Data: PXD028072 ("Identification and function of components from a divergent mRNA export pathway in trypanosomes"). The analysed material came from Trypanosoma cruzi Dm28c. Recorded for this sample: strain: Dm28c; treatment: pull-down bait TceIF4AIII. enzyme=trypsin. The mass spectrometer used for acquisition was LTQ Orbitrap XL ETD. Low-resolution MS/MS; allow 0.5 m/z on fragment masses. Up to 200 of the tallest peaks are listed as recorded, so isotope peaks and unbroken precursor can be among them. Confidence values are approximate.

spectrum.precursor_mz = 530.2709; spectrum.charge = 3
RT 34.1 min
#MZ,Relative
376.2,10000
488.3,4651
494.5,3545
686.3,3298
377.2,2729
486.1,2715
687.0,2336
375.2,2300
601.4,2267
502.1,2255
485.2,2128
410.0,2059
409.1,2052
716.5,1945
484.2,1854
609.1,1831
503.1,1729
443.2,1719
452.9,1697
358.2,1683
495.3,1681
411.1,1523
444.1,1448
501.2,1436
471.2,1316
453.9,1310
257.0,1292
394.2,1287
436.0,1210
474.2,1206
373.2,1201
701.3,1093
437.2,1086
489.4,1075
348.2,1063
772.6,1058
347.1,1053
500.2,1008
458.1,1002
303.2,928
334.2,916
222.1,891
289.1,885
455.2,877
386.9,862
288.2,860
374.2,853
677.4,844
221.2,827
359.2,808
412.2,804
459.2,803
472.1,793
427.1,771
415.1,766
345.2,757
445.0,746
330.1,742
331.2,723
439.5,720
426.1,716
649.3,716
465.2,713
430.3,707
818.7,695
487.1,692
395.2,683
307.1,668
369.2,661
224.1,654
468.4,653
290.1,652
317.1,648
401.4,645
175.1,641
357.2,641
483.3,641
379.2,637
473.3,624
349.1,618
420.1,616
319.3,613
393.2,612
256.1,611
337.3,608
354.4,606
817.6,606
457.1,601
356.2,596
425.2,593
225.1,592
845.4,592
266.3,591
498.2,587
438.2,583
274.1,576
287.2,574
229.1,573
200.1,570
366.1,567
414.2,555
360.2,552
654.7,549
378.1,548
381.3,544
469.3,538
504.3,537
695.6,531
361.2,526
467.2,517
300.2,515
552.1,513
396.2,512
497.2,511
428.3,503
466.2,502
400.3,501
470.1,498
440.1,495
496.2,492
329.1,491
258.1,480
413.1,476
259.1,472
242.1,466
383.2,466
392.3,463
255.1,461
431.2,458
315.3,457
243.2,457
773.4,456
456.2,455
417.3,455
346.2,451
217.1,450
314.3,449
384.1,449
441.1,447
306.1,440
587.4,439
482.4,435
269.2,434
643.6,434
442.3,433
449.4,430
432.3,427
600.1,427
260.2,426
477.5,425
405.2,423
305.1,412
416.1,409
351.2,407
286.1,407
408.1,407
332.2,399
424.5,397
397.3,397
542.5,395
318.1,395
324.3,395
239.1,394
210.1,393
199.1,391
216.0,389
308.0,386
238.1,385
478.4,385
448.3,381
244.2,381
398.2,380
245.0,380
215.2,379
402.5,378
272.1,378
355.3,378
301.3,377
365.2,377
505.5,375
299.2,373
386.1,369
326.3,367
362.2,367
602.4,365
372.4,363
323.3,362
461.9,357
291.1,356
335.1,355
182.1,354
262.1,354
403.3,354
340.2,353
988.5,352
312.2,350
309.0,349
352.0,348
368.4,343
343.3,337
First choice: AKPM(+15.99)DAAATDLDVVR
Conf.: 0.99
Modifications: oxidation on M4; Elemental formula: C66H113N19O24S; Monoisotopic mass: 1587.7927 Da; Bonds covered: 8 of 14; Protein: Bms1-type G domain-containing protein (TCDM_07080, V5DBA6); Residues whose order the peaks leave open: A1-K2, P3-A7
Interpreted peaks: 175.1 = y1, 200.1 = b2, 373.2 = y3, 386.9 = b8²⁺, 488.3 = y4, 489.4 = y4 13C, 494.5 = b10²⁺, 601.4 = y5, 602.4 = y5 13C, 609.1 = b12²⁺, 686.3 = y13-H2O²⁺, 701.3 = b7, 716.5 = y6, 772.6 = b8, 773.4 = b8 13C, 988.5 = b10